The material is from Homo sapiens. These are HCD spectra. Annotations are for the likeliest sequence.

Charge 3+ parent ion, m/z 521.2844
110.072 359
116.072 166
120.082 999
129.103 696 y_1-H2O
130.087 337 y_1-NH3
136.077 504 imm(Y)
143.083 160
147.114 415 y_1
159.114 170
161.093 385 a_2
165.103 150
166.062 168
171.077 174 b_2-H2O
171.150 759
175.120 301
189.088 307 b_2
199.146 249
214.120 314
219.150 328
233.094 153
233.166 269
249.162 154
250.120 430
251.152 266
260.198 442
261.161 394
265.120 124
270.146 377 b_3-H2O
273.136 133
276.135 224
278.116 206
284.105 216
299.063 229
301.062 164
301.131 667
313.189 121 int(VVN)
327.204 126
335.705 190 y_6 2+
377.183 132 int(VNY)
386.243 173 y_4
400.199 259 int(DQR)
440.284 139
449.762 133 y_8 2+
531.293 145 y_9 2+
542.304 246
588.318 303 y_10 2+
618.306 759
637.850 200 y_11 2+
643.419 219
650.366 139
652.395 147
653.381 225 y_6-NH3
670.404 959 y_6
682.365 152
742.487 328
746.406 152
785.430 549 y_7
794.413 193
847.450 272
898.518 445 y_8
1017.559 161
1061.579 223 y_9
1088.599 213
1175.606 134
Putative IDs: {"TSVVNYIDQRPAAK": 0.99}
Mods: none; Calculated monoisotopic mass: 1560.8260 Da; Precursor mass error: +3.4 ppm; Protein match: Proton-activated chloride channel (PACC1, Q9H813); Taxon: Homo sapiens; Stretches of unproven order: T1-S2, Q9-R10, P11-A13